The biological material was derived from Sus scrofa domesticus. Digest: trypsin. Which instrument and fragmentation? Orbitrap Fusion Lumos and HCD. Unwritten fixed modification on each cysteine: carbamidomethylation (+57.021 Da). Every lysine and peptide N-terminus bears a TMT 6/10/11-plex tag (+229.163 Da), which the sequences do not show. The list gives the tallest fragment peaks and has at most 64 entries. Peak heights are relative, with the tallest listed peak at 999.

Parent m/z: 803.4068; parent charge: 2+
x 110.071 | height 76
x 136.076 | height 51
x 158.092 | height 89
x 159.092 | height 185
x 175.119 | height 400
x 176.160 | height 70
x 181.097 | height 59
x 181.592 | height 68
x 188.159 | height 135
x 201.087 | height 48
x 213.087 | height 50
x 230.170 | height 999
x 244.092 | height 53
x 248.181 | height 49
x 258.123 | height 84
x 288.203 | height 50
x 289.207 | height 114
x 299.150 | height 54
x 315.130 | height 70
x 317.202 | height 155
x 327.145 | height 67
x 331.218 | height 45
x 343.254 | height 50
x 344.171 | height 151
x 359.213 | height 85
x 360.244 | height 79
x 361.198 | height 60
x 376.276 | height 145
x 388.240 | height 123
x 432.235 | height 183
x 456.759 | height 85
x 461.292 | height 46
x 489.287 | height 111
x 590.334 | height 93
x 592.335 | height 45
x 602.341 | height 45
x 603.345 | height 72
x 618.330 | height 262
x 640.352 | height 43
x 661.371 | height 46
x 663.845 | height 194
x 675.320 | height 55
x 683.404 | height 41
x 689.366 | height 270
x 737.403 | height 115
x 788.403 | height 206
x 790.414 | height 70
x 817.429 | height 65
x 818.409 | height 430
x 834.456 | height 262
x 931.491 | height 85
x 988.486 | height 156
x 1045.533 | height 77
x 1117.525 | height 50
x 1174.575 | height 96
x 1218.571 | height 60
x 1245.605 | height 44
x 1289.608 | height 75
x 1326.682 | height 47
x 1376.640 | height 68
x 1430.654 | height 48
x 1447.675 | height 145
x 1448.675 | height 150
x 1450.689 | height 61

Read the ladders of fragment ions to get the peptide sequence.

The neutral mass is 1604.799 Da for the 2+ precursor at m/z 803.4068.

y ions: C-terminus first, starting mass water plus a proton (19.018):
y1 175.119: +156.101 = R
y2 361.198: +186.079 = W
y3 432.235: +71.037 = A
y(n) 675.320: +243.085 = possibly D + Q, or E + N, or G + W
y(n) 788.403: +113.083 = L/I
y(n) 988.486: +200.083 = possibly A + E
y(n) 1117.525: +129.039 = E
y(n) 1218.571: +101.046 = T
y(n) 1289.608: +71.037 = A
The whole peptide (MH+) lies 316.20 above the last y ion, matching S with the terminal +229.16

With a proton (1.007) as the starting point, the b ladder from the N-terminus reads:
b1 317.202: +316.195 = S with the terminal +229.16
b2 388.240: +71.038 = A
b3 489.287: +101.047 = T
b4 618.330: +129.043 = E
b5 689.366: +71.036 = A
b6 818.409: +129.043 = E
b7 931.491: +113.082 = L/I
b(n) 1045.533: +114.042 = a gap consistent with N, or G + G
b(n) 1174.575: +129.042 = E
b(n) 1245.605: +71.030 = A
Interval from the last b ion to the full peptide (MH+ less H2O): 342.19 = possibly R + W

Reading, N- to C-terminus: SATEAEL[114.042]EAWR (unresolved stretches are given as masses). Each L may be isoleucine.

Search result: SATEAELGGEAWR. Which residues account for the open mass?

- GG: calculated 114.043, observed 114.042
Calculated mass 1604.800 Da; observed 1604.799 Da.

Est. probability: 99%
Marked peaks: {"y1-NH3": 158.092, "imm. W": 159.092, "y1": 175.119, "int(EA)": 201.087, "cleaved tag": 230.170, "int(GGE)": 244.092, "int(AW)": 258.123, "a1": 289.207, "int(GGEA)": 315.130, "b1": 317.202, "y2-NH3": 344.171, "a2": 360.244, "y2": 361.198, "b2": 388.240, "y3": 432.235, "a3": 461.292, "b3": 489.287, "a4": 590.334, "b4": 618.330, "a5": 661.371, "y6": 675.320, "b5": 689.366, "y7": 788.403, "a6": 790.414, "b6": 818.409, "b7": 931.491, "y9": 988.486, "b9": 1045.533, "y10": 1117.525, "b10": 1174.575, "y11": 1218.571, "b11": 1245.605, "y12": 1289.608}